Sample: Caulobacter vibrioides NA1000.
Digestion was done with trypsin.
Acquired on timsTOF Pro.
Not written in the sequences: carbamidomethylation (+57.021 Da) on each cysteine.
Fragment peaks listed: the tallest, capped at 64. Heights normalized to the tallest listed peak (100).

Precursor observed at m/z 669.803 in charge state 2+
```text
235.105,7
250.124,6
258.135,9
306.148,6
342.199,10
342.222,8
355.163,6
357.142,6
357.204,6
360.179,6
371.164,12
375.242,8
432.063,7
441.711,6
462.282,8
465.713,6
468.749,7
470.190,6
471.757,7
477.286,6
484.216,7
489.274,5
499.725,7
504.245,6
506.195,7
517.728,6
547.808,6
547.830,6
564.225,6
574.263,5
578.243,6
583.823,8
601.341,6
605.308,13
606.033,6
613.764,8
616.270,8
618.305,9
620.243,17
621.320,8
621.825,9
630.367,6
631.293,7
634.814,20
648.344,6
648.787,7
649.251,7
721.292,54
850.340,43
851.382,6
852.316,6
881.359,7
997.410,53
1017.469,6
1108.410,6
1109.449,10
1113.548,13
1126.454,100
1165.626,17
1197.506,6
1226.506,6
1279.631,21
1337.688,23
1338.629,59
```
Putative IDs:
1) IVEFETNDDEK, 99%
Modifications: none
Monoisotopic mass: 1337.5987 Da
Share of listed intensity explained: 38%
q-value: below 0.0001
Source protein: Malate dehydrogenase (mdh, B8GVT2)
Residues: 285-295
Organism: Caulobacter vibrioides
Neutral mass: 1337.591 Da
Order not fixed by the main ion series: I1-V2, N7-K11
Identified fragments:
mz,ion
620.24,y5
721.29,y6
850.34,y7
997.41,y8
1126.45,y9
342.20,b3
489.27,b4
618.31,b5
1109.45,y9-NH3